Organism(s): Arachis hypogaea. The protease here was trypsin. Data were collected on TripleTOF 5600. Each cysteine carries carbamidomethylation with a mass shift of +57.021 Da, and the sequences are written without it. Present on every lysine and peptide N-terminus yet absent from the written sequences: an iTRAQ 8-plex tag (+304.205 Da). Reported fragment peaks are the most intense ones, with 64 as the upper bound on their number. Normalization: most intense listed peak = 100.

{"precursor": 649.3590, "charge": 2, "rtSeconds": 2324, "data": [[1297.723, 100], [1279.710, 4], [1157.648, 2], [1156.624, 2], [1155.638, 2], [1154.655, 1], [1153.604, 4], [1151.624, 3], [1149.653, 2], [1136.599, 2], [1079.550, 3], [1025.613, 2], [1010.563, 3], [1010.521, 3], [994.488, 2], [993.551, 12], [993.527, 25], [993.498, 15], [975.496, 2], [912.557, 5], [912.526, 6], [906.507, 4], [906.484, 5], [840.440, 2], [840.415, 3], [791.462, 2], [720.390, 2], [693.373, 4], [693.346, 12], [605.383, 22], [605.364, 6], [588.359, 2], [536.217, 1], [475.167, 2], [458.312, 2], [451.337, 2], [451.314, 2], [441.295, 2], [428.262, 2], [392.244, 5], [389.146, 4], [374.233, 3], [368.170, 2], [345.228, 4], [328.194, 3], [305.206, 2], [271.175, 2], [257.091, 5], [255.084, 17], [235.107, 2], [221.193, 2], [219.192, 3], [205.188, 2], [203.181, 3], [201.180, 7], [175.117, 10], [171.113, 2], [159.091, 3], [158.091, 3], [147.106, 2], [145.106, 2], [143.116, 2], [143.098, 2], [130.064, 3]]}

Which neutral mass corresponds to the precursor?
1296.703 Da, from (m/z − 1.00728) × 2.

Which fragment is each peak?
175.117: y1
345.228: y3
458.312: y4
605.383: y5
720.390: y6
906.484: y7
392.244: b1
693.346: b3
840.415: b4
1010.521: b6
158.091: y1-NH3
271.175: y2-NH3
328.194: y3-NH3
588.359: y5-NH3
1297.723: precursor
159.091: immonium W

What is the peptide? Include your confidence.
SWDFLGLR - 99%

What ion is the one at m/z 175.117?
For m/z 175.117, the assignment is y1: the last residue (R), charge 1+.

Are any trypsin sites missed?
No site was missed.